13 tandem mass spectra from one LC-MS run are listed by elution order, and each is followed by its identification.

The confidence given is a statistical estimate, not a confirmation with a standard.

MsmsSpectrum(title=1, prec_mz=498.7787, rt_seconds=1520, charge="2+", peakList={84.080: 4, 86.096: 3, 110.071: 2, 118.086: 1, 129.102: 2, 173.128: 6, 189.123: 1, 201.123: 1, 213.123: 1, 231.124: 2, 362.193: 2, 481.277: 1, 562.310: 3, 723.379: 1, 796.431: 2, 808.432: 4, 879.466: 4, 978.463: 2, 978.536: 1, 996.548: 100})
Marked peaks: y1 118.086; y2 189.123; y7 796.431; b2 201.123; b7 808.432; b8 879.466; b5-H2O 562.310; a2 173.128; precursor 996.548; immonium K-NH3 84.080; immonium L/I 86.096; immonium H 110.071
Putative peptide: SLNKHVEAV
Match probability: 0.90
Explained intensity: 91%; Protein: Small glutamine-rich tetratricopeptide repeat-containing protein alpha (SGTA, O43765); Residues whose order the peaks leave open: S1-L2, N3-E7

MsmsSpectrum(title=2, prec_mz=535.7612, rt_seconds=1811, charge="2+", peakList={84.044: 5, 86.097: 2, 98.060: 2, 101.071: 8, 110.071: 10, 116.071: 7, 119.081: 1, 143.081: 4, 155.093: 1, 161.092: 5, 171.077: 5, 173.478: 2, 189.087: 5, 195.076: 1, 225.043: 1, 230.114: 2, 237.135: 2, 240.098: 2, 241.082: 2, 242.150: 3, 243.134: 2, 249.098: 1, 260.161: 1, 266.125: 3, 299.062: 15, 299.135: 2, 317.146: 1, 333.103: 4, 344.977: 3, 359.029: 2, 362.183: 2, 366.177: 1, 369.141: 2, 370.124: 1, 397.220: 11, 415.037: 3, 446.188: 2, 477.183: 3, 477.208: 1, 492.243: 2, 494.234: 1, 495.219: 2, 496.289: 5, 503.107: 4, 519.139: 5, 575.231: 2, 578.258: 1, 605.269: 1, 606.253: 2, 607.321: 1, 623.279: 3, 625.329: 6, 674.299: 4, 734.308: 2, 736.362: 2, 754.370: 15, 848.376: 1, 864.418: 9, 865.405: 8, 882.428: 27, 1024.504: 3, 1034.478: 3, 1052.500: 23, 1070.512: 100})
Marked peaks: y2 260.161; y3 397.220; y4 496.289; y5 625.329; y6 754.370; y7 882.428; y8^2 492.243; b2 189.087; b3 317.146; b4 446.188; b5 575.231; b6 674.299; y2-H2O 242.150; y2-NH3 243.134; y5-H2O 607.321; y6-H2O 736.362; y7-H2O 864.418; y7-NH3 865.405; b2-H2O 171.077; b3-H2O 299.135; a2 161.092; precursor 1070.512; int(EVH) 366.177; int(EVHQ) 494.234; int(EEVH) 495.219; immonium E-H2O 84.044; immonium L/I 86.097; immonium Q 101.071; immonium H 110.071
Putative peptide: STQEEVHQL
Match probability: 0.99
Explained intensity: 68%; Protein: Centromere protein F (CENPF, P49454); Residues whose order the peaks leave open: Q8-L9

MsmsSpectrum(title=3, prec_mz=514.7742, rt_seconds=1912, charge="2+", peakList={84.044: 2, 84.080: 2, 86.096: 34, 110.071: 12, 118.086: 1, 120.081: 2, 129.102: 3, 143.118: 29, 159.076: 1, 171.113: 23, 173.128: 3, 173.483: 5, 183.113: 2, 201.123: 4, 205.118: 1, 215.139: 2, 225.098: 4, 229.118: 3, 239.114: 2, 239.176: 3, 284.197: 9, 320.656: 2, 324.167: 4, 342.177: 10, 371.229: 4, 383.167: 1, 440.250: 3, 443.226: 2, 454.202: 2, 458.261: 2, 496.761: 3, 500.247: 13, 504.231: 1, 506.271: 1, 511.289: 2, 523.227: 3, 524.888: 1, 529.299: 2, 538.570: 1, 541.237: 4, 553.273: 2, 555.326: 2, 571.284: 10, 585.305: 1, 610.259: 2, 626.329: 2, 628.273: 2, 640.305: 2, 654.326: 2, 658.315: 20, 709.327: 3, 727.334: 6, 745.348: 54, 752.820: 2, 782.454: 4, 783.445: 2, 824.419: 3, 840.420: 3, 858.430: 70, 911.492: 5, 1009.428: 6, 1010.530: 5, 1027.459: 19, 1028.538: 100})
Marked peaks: y1 118.086; y2 205.118; y3 342.177; y4 443.226; y5 500.247; y6 571.284; y7 658.315; y8 745.348; y9 858.430; b2 171.113; b3 284.197; b4 371.229; b5 458.261; b6 529.299; b9 824.419; y3-H2O 324.167; y6-H2O 553.273; y7-H2O 640.305; y7-H2O^2 320.656; y8-H2O 727.334; y9-H2O 840.420; b5-H2O 440.250; b6-H2O 511.289; a2 143.118; precursor 1028.538; int(SA) 159.076; int(IS-CO) 173.128; int(IS-H2O) 183.113; int(IS) 201.123; int(HS) 225.098; int(TH) 239.114; int(GTHS) 383.167; immonium L/I 86.096; immonium H 110.071
Putative peptide: AVISSAGTHSV
Match probability: 0.99
Explained intensity: 82%; Protein: Zinc finger protein 143 (ZNF143, P52747); Residues whose order the peaks leave open: A1-V2

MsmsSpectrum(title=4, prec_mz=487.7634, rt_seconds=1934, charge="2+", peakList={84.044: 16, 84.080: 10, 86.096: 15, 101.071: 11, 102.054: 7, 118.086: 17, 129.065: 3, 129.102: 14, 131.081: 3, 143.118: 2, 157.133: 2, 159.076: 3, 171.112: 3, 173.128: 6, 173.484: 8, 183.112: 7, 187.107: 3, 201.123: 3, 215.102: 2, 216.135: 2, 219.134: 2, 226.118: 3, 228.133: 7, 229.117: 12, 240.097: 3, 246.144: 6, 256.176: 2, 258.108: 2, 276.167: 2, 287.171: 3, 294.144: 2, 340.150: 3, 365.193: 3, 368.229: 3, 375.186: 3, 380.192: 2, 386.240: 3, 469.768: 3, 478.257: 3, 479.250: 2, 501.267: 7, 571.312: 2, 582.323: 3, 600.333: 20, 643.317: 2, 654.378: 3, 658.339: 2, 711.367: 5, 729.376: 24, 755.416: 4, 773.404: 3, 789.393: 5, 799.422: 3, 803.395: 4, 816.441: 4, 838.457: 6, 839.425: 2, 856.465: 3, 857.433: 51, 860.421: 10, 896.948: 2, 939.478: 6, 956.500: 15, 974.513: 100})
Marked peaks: y1 118.086; y2 246.144; y3 375.186; y7 816.441; b2 159.076; b3 287.171; b4 386.240; b5 501.267; b6 600.333; b7 729.376; b7^2 365.193; b8 857.433; y2-H2O 228.133; y2-NH3 229.117; y7-NH3 799.422; b4-H2O 368.229; b6-H2O 582.323; b7-H2O 711.367; b8-H2O 839.425; a2 131.081; precursor-NH3^2 479.250; precursor 974.513; immonium E-H2O 84.044; immonium K-NH3 84.080; immonium Q 101.071; immonium E 102.054
Putative peptide: ASKVDVEQV
Match probability: 0.99
Explained intensity: 66%; Protein: Mitotic checkpoint serine/threonine-protein kinase BUB1 (BUB1, O43683); Residues whose order the peaks leave open: A1-S2

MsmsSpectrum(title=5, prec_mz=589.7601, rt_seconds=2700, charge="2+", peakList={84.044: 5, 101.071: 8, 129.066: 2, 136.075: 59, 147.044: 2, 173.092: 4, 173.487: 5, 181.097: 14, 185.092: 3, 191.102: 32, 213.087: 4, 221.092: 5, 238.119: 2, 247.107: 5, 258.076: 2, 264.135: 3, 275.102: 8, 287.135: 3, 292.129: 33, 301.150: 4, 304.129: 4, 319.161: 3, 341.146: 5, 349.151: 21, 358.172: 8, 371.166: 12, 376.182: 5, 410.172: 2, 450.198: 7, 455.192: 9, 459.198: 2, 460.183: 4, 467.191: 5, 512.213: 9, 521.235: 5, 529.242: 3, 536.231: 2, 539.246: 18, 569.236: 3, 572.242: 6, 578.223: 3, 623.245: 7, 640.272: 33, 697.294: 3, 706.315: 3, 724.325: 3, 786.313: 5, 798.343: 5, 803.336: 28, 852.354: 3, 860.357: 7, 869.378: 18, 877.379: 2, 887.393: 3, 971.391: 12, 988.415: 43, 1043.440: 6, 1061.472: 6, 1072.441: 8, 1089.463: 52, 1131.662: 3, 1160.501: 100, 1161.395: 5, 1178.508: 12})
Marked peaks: y2 191.102; y3 319.161; y4 376.182; y5 539.246; y7 724.325; y8 887.393; b2 292.129; b3 455.192; b4 512.213; b5 640.272; b6 803.336; b7 860.357; b8 988.415; b9 1089.463; y2-H2O 173.092; y3-H2O 301.150; y4-H2O 358.172; y5-H2O 521.235; y7-H2O 706.315; y8-H2O 869.378; b2-NH3 275.102; b5-NH3 623.245; b6-NH3 786.313; b8-NH3 971.391; b9-NH3 1072.441; a2 264.135; a9 1061.472; precursor 1178.508; int(YG) 221.092; int(GQT) 287.135; int(QYG) 349.151; int(YGQT) 450.198; immonium Q-NH3 84.044; immonium Q 101.071; immonium Y 136.075
Putative peptide: YQYGQYGQTA
Match probability: 0.99
Explained intensity: 69%; Protein: Paired box protein Pax-7 (PAX7, P23759); Residues whose order the peaks leave open: Y1-Q2

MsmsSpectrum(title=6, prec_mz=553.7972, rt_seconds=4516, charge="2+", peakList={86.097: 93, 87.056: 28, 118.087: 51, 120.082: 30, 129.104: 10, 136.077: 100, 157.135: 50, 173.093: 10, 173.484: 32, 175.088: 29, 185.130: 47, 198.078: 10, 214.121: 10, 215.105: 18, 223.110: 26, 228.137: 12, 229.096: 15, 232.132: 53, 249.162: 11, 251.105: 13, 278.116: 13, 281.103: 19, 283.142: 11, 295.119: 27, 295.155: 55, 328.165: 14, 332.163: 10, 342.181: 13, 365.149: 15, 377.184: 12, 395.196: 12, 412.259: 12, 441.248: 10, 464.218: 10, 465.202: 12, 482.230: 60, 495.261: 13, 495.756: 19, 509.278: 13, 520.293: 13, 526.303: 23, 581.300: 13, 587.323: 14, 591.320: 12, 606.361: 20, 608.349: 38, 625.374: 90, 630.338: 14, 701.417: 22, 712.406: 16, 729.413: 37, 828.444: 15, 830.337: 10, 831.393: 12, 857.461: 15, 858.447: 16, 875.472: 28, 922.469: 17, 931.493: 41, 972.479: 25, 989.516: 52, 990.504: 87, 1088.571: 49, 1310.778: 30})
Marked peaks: y1 118.087; y2 232.132; y3 395.196; y4 482.230; y5 581.300; y8 922.469; b2 185.130; b4 412.259; b5 526.303; b6 625.374; b7 712.406; b8 875.472; b9 989.516; y2-H2O 214.121; y2-NH3 215.105; y3-H2O 377.184; y4-H2O 464.218; y4-NH3 465.202; b5-NH3 509.278; b6-NH3 608.349; b8-H2O 857.461; b8-NH3 858.447; a2 157.135; int(SY-CO) 223.110; int(LN) 228.137; int(NN) 229.096; int(SY) 251.105; int(YN) 278.116; int(NNV) 328.165; int(LNN) 342.181; int(SYN) 365.149; int(LNNV) 441.248; immonium L/I 86.097; immonium N 87.056; immonium Y 136.077
Putative peptide: ALLNNVSYNV
Match probability: 0.99
Explained intensity: 60%; Protein: Cleavage and polyadenylation specificity factor subunit 2 (CPSF2, Q9P2I0); Residues whose order the peaks leave open: A1-L2, L3-N4

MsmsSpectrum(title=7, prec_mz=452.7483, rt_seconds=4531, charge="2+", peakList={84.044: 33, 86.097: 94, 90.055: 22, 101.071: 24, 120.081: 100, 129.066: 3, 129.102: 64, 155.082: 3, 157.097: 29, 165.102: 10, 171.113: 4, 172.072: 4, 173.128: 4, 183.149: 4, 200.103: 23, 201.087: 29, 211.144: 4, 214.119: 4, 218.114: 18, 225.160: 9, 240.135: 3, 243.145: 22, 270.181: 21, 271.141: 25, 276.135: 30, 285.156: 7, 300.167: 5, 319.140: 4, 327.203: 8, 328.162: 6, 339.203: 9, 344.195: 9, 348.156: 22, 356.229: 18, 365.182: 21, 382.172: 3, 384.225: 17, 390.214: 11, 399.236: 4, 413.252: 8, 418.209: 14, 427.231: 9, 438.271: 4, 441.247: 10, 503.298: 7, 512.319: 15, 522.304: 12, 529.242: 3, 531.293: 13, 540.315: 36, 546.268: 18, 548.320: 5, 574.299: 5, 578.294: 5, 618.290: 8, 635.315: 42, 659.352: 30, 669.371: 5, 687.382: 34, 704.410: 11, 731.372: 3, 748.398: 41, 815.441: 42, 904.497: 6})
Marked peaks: y1 90.055; y2 218.114; y3 365.182; y6 578.294; y7 635.315; y8 748.398; b2 157.097; b3 270.181; b4 327.203; b5 384.225; b6 441.247; b7 540.315; b8 687.382; b9 815.441; y2-H2O 200.103; y2-NH3 201.087; y3-NH3 348.156; y7-NH3 618.290; y8-NH3 731.372; b7-H2O 522.304; b8-H2O 669.371; a2 129.102; a5 356.229; a6 413.252; a7 512.319; int(IG) 171.113; int(GGG) 172.072; int(GGV) 214.119; int(GGGV) 271.141; int(FQ) 276.135; int(IGGG) 285.156; immonium Q-NH3 84.044; immonium L/I 86.097; immonium Q 101.071; immonium F 120.081
Putative peptide: GVIGGGVFQA
Match probability: 0.99
Explained intensity: 79%; Protein: Mitochondrial import inner membrane translocase subunit Tim17-B (TIMM17B, O60830); Residues whose order the peaks leave open: G1-V2

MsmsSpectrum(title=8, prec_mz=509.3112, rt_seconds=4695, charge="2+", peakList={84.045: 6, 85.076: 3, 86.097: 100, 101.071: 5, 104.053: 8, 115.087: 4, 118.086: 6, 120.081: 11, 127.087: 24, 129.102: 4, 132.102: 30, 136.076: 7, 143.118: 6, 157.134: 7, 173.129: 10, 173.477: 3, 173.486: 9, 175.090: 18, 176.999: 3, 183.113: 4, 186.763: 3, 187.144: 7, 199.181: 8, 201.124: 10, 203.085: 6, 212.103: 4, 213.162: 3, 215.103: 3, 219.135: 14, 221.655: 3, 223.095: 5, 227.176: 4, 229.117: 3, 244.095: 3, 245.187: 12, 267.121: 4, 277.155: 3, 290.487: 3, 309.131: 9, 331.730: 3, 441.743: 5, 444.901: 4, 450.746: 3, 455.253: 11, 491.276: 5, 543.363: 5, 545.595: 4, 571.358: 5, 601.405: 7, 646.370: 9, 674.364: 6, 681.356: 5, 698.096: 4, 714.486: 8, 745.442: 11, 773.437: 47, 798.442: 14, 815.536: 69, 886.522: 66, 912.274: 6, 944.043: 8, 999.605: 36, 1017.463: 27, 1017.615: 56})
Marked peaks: y1 132.102; y2 245.187; y5 601.405; y6 714.486; y7 815.536; b2 203.085; b6 674.364; b7 773.437; b8 886.522; y2-H2O 227.176; a2 175.090; a6 646.370; a7 745.442; precursor 1017.615; int(TV-CO) 173.129; int(TV-H2O) 183.113; int(TV) 201.124; int(VL) 213.162; immonium L/I 86.097; immonium M 104.053
Putative peptide: AMTLRTVLL
Match probability: 0.99
Explained intensity: 61%; Protein: Ubiquitin-conjugating enzyme E2 K (UBE2K, P61086); Residues whose order the peaks leave open: A1-M2, R5-T6

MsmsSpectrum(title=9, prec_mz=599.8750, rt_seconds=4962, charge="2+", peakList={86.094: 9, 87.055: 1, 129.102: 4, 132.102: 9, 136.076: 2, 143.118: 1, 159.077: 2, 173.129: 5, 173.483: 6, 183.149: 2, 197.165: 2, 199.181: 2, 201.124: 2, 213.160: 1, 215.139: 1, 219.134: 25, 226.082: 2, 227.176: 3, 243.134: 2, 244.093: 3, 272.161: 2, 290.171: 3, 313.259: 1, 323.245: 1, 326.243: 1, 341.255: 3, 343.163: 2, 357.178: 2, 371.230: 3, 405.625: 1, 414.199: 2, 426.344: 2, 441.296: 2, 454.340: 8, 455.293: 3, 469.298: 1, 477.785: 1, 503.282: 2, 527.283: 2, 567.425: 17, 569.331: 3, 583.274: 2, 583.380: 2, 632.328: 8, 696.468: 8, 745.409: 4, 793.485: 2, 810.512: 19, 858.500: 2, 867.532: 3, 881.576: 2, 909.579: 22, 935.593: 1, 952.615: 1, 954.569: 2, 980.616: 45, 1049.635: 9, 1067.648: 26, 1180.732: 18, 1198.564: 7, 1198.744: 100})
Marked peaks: y1 132.102; y2 219.134; y3 290.171; y5 503.282; y6 632.328; y7 745.409; y8 858.500; b3 341.255; b4 454.340; b5 567.425; b6 696.468; b7 810.512; b8 909.579; b8^2 455.293; b9 980.616; b10 1067.648; y2-H2O 201.124; y3-H2O 272.161; y4-H2O 371.230; b3-H2O 323.245; b7-NH3 793.485; b10-H2O 1049.635; a3 313.259; a4 426.344; a9 952.615; precursor 1198.744; int(AS) 159.077; int(LL-CO) 199.181; int(VL) 213.160; int(IE-CO) 215.139; int(EN-H2O) 226.082; int(LL) 227.176; int(IE) 243.134; int(EN) 244.093; int(VLL) 326.243; int(ENV) 343.163; int(IEN) 357.178; int(ENVA) 414.199; immonium L/I 86.094; immonium N 87.055
Putative peptide: KVLLIENVASL
Match probability: 0.99
Explained intensity: 84%; Protein: Glutathione peroxidase 1 (GPX1, P07203); Residues whose order the peaks leave open: K1-L3

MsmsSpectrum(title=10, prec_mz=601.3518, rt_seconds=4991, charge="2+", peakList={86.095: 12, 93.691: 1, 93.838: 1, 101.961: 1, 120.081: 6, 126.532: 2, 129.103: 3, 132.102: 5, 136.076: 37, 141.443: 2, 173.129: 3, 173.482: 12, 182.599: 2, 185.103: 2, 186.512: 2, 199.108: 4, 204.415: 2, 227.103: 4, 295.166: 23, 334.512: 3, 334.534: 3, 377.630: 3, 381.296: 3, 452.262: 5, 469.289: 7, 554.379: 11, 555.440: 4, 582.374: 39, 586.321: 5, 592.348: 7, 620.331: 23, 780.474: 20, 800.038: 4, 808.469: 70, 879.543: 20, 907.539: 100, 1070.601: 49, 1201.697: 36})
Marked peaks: y1 132.102; y2 295.166; y5 620.331; b4 469.289; b5 582.374; b7 808.469; b8 907.539; b9 1070.601; b4-NH3 452.262; a5 554.379; a7 780.474; a8 879.543; precursor-H2O^2 592.348; precursor 1201.697; int(PE-CO) 199.108; int(PE) 227.103; immonium L/I 86.095; immonium Y 136.076
Putative peptide: RALQIPEVYL
Match probability: 0.99
Explained intensity: 88%; Protein: GTPase-activating protein and VPS9 domain-containing protein 1 (GAPVD1, Q14C86); Residues whose order the peaks leave open: R1-Q4, P6-E7

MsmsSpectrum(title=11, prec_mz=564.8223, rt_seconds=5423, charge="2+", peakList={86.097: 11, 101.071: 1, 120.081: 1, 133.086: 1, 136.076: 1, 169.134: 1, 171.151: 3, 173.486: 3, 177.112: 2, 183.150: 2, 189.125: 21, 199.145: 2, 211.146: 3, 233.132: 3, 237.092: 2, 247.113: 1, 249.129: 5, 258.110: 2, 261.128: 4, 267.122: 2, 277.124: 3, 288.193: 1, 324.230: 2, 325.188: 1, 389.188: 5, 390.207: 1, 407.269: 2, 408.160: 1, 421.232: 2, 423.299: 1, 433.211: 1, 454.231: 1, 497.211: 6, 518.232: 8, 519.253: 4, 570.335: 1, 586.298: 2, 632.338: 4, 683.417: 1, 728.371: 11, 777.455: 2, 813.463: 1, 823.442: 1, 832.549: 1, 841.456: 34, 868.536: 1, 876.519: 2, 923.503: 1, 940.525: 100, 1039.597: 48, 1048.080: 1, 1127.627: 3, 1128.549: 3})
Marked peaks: y2 189.125; y3 288.193; b2 261.128; b3 389.188; b4 518.232; b6 728.371; b7 841.456; b8 940.525; b9 1039.597; b3-CH4SO 325.188; b4-CH4SO 454.231; b7-CH4SO 777.455; b7-H2O 823.442; b8-NH3 923.503; a2 233.132; a7 813.463; int(VV-CO) 171.151; int(PL-CO) 183.150; int(VV) 199.145; int(PL) 211.146; int(QE) 258.110; int(PLL) 324.230; int(PLLV) 423.299; immonium L/I 86.097; immonium Q 101.071
Putative peptide: M[Oxidation]LQEPLLVVA
Match probability: 0.99
Explained intensity: 82%; Protein: Dolichyl-diphosphooligosaccharide--protein glycosyltransferase subunit 1 (RPN1, P04843); Residues whose order the peaks leave open: M1-L2, P5-L6

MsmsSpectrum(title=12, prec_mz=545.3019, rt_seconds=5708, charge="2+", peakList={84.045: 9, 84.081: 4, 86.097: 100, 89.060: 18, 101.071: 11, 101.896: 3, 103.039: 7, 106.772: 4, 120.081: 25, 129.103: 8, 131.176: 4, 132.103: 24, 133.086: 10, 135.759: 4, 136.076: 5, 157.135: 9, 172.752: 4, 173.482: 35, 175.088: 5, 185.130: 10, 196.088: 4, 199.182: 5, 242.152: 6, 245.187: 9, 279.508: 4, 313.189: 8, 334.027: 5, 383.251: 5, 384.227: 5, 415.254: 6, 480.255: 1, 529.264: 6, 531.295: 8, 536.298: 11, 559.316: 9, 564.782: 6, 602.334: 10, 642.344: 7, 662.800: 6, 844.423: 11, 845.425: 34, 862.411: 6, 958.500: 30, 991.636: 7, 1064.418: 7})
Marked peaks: y1 132.103; y2 245.187; y5 559.316; b2 185.130; b3 313.189; b4 384.227; b5 531.295; b6 602.334; b8 845.425; b9 958.500; a2 157.135; precursor-H2O^2 536.298; int(LQ) 242.152; immonium Q-NH3 84.045; immonium L/I 86.097; immonium Q 101.071; immonium F 120.081
Putative peptide: ALQAFADQLI
Match probability: 0.99
Explained intensity: 62%; Protein: Spectrin alpha chain, non-erythrocytic 1 (SPTAN1, Q13813); Residues whose order the peaks leave open: A1-L2, D7-Q8

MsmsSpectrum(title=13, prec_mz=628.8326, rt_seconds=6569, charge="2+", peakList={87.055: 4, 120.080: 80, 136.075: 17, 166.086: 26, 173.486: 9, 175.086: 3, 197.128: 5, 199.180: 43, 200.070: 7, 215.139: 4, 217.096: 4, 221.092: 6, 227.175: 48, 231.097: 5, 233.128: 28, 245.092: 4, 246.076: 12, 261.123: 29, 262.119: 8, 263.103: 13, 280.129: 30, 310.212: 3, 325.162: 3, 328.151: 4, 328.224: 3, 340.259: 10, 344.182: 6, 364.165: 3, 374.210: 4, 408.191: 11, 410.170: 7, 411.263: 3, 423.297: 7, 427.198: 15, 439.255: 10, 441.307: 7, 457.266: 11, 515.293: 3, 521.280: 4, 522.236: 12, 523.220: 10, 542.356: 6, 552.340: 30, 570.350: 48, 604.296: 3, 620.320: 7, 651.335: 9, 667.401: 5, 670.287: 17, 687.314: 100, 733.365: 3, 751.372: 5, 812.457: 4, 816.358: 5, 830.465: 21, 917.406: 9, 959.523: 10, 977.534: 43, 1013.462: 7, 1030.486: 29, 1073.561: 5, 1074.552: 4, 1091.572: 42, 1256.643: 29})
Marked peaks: y1 166.086; y2 280.129; y3 427.198; y5 687.314; y6 816.358; y7 917.406; y8 1030.486; b2 227.175; b3 340.259; b4 441.307; b5 570.350; b6 667.401; b7 830.465; b8 977.534; b9 1091.572; y2-H2O 262.119; y2-NH3 263.103; y3-NH3 410.170; y5-NH3 670.287; y8-NH3 1013.462; b4-H2O 423.297; b5-H2O 552.340; b7-H2O 812.457; b8-H2O 959.523; b9-H2O 1073.561; b9-NH3 1074.552; a2 199.180; a5 542.356; precursor-NH3^2 620.320; int(IT-H2O) 197.128; int(IT) 215.139; int(TE) 231.097; int(PY-CO) 233.128; int(PY) 261.123; int(IIT-H2O) 310.212; int(TEP) 328.151; int(IIT) 328.224; int(ITE) 344.182; int(PYF) 408.191; int(IITE) 457.266; int(PYFN) 522.236; immonium N 87.055; immonium F 120.080; immonium Y 136.075
Putative peptide: IIITEPYFNF
Match probability: 0.99
Explained intensity: 86%; Protein: Actin-related protein 6 (ACTR6, Q9GZN1); Residues whose order the peaks leave open: none

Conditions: The material is from Homo sapiens. The sample: run type: fraction series; strain: SK-N-MC expressing HLA-A*02:01; material: cells; health: Ewing sarcoma; treatment: untreated; extract: HLA class I peptides (bb7.2 immunoprecipitation); fraction: 1. Prep note: protease digestion skipped. The measurements were made on Orbitrap Fusion.